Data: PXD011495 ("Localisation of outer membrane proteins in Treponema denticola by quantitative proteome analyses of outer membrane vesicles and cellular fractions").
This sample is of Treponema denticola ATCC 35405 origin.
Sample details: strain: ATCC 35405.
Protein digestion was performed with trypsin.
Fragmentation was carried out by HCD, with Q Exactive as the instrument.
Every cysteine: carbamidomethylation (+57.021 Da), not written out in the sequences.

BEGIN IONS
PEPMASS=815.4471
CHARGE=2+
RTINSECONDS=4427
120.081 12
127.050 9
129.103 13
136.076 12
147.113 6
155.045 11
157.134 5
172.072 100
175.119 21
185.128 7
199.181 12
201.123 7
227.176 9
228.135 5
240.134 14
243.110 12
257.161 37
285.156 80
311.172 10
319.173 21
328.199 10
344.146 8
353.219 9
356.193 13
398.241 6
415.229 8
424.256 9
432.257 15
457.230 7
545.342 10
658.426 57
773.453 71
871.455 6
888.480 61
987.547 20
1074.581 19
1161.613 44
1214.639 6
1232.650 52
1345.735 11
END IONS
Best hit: GNIIASSVN[+0.9840]DIIIGSR 99%
Chemical formula: C69H120N20O25 | Theoretical neutral mass: 1628.8733 Da | Share of listed intensity explained: 84% | Cleavages seen: 13 of 15 | Source protein: Conserved domain protein (TDE_2369, Q73K53) | Residues: 332-347 | Organism: Treponema denticola | Measured neutral mass: 1628.880 Da | Stretches of unproven order: G1-N2, G14-S15
Assignments:
175.119	y1
319.173	y3
432.257	y4
545.342	y5
658.426	y6
773.453	y7
888.480	y8
987.547	y9
1074.581	y10
1161.613	y11
1232.650	y12
1345.735	y13
172.072	b2
285.156	b3
398.241	b4
415.229	y4-NH3
871.455	y8-NH3
1214.639	y12-H2O
155.045	b2-NH3
257.161	a3
157.134	int IA-CO
185.128	int IA
199.181	int II-CO
227.176	int II
228.135	int NI
344.146	int N[+0.9840]DI
457.230	int N[+0.9840]DII